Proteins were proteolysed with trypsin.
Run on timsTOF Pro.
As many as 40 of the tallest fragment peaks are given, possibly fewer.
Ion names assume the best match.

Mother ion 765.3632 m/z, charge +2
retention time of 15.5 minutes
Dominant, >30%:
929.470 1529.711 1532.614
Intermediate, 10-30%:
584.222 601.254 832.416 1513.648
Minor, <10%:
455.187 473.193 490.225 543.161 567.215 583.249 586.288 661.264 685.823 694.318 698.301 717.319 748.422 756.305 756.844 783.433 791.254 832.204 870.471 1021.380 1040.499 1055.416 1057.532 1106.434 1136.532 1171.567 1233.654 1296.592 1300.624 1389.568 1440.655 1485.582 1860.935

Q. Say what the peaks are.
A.
455.19: b5-H2O
473.19: b5
583.25: b6-H2O
584.22: b6-NH3
586.29: y10 2+
601.25: b6
685.82: y12-NH3 2+
694.32: y12 2+
698.30: b7
756.84: precursor-NH3 2+
832.42: y7
929.47: y8
1040.50: y9-NH3
1057.53: y9
1171.57: y10
1296.59: b12
1300.62: y11
1440.66: y13-H2O
1529.71: precursor

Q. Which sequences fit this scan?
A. AASENQPPEMQISK (0.99)

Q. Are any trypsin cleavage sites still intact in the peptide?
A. The peptide contains none.

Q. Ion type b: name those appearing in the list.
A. b5, b6, b7 and b12.

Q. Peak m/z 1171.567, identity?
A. For m/z 1171.567, the assignment is y10: the last 10 residues (NQPPEMQISK), charge 1+.

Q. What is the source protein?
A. homogentisate 1,2-dioxygenase (PDIGIT_LOCUS1062, A0A9W4XK37), residues 413 to 426.